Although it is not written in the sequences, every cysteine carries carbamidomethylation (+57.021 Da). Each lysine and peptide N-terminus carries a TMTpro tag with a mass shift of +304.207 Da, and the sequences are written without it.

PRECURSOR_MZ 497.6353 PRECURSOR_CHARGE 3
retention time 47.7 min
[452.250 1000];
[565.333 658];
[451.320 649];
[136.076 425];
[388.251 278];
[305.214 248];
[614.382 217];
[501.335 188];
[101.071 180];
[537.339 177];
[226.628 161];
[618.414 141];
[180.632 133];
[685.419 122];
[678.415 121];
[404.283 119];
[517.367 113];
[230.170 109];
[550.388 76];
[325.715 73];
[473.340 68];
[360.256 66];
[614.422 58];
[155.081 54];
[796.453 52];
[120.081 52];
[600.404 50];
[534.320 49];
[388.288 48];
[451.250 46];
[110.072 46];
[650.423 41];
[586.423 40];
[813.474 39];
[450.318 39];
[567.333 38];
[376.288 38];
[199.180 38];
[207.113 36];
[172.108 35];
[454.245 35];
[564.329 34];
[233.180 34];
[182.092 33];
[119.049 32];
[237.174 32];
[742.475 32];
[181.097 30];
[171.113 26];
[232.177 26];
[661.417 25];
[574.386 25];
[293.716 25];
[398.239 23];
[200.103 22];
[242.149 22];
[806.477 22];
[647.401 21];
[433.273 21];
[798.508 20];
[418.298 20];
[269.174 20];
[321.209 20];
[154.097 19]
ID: M(+15.99)LIQAYK
Est. probability: 99%
Theoretical neutral mass: 1489.8824 Da
Intensity explained: 64%
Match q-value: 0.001
From protein: Glutathione S-transferase LANCL1 (LANCL1, O43813)
Residues the ladder does not order: none
Labelled peaks: 101.071 is Imm-Q | 136.076 is Imm-Y | 172.108 is internal-QA-CO | 200.103 is internal-QA | 242.149 is internal-IQ | 305.214 is whole tag | 451.320 is y1 | 452.250 is b1 | 501.335 is b2-CH4SO | 537.339 is a2 | 565.333 is b2 | 614.382 is y2 | 614.422 is b3-CH4SO | 650.423 is a3 | 678.415 is b3 | 685.419 is y3 | 742.475 is b4-CH4SO | 796.453 is y4-NH3 | 806.477 is b4 | 813.474 is y4

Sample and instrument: Source species: Homo sapiens. The proteins underwent trypsin digestion. Precursors were fragmented using HCD; instrument: Q Exactive.